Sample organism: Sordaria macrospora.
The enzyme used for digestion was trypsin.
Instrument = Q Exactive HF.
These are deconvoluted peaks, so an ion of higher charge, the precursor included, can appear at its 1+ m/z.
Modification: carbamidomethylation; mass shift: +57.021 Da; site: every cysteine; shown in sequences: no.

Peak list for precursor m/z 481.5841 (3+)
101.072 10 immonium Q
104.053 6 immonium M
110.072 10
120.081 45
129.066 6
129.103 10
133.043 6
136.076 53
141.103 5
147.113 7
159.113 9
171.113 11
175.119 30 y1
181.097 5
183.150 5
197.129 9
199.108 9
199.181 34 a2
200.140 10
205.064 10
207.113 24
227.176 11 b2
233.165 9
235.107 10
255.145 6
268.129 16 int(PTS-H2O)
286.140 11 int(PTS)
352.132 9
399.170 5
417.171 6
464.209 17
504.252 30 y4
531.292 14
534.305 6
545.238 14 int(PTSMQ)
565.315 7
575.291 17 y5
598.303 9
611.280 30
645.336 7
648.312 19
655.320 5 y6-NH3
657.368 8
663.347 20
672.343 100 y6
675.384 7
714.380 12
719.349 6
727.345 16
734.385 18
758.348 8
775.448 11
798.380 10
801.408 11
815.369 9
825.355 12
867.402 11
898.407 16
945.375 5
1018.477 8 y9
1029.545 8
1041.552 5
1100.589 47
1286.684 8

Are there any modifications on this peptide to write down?
No.

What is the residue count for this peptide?
Residue count: 13.

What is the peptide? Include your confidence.
  ILPTSMQPASQNR [very high]

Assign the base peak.
The peak at m/z 672.343 comes from y6, that is, the last 6 residues (PASQNR), charge 1+.

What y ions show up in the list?
y1, y4, y5, y6 and y9.

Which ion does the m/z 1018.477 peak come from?
That's y9 at m/z 1018.477, in other words the last 9 residues (SMQPASQNR), charge 1+.